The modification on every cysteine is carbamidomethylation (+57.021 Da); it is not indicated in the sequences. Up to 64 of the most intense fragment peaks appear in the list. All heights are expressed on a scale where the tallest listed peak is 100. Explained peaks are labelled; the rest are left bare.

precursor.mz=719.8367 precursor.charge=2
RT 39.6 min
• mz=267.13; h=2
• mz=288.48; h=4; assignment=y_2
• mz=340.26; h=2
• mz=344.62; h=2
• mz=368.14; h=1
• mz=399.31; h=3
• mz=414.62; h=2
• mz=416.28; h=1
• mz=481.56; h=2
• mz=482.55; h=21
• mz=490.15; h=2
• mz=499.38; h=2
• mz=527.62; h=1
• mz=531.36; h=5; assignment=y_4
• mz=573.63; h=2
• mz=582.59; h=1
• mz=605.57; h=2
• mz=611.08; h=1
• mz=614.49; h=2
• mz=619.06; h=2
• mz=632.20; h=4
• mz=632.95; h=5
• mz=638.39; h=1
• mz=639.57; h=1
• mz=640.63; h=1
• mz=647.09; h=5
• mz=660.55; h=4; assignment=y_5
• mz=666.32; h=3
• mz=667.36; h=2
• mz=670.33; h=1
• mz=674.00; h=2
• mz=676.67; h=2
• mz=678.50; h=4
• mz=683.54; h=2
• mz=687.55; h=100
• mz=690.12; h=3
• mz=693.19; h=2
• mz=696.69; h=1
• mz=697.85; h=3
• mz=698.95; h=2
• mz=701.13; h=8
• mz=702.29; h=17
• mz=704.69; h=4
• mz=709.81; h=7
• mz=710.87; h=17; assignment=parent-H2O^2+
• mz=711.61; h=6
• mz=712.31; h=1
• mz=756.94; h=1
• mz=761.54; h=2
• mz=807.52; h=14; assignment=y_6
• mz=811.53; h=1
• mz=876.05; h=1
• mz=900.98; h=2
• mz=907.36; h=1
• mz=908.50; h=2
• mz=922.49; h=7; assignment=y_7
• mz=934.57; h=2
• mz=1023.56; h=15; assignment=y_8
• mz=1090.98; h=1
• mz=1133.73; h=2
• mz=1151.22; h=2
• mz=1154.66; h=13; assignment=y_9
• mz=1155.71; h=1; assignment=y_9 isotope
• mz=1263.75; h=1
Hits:
  (+27.99)-KQMTDFENELR, probability 0.80
Precursor neutral mass: 1437.659 Da

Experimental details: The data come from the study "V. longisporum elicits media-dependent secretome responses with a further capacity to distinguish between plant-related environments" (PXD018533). Taxonomy: Verticillium longisporum. Sample conditions: strain: Vl43; material: culture supernatant (exoproteome); medium: simulated xylem medium; time: 4 days in test medium after 4 days pre-culture. Digest: trypsin. Data were collected with CID fragmentation on LTQ Orbitrap Velos. Expect fragment mass errors of up to 0.5 m/z.